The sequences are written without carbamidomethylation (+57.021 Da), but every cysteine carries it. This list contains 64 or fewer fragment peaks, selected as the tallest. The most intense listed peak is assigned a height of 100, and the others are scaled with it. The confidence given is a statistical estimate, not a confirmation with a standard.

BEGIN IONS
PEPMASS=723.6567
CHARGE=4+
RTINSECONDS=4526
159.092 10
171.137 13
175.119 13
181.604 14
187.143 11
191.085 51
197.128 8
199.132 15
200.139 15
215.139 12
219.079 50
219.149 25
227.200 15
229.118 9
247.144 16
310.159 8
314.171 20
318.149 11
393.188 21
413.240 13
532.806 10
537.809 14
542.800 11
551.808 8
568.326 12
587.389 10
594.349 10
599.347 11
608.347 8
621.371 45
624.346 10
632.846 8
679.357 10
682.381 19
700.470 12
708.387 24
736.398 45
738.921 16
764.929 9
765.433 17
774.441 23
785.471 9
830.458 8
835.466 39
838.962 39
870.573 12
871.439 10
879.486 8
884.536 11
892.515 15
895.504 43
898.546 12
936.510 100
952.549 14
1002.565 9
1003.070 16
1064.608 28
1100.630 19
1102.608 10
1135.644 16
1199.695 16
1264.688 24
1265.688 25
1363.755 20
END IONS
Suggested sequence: SMVKKWQTLIEAIVEAKTVDGYLLR 99%
PTMs: none; Chemical formula: C132H219N33O37S; Mass error: -0.5 ppm; Cleavages seen: 16 of 24; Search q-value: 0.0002; Protein: Small ribosomal subunit protein eS1 (RpS3A, P55830); Location: 115-139; Observed mass: 2890.598 Da; Order not fixed by the main ion series: S1-M2, K4-Q7, T8-L9, G21-L24
Ion assignments: 159.092 W immonium, 175.119 y1, 187.143 int. TL-CO, 191.085 a2, 197.128 int. TL-H2O, 200.139 int. AK, 215.139 int. TL, 219.079 b2, 229.118 int. VE, 314.171 int. IEA, 318.149 b3, 413.240 int. EAIV, 532.806 y9²⁺, 542.800 b9-H2O²⁺, 551.808 b9²⁺, 568.326 y10²⁺, 599.347 b10-H2O²⁺, 608.347 b10²⁺, 621.371 y5, 632.846 y11²⁺, 682.381 y12²⁺, 708.387 b12²⁺, 736.398 y6, 738.921 y13²⁺, 764.929 b13²⁺, 765.433 y14-H2O²⁺, 774.441 y14²⁺, 835.466 y7, 838.962 y15²⁺, 895.504 y16²⁺, 936.510 y8, 1002.565 y18²⁺, 1003.070 y18²⁺ isotope, 1064.608 y9, 1102.608 b9, 1135.644 y10, 1264.688 y11, 1265.688 y11 isotope, 1363.755 y12

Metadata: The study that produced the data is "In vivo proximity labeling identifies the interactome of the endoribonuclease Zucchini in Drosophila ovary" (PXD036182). This sample is of Drosophila melanogaster origin. Sample conditions: material: ovary; extract: streptavidin-enriched biotinylated peptides. Peptides were produced with trypsin as the protease. MS instrument: Orbitrap Eclipse | fragmentation: HCD.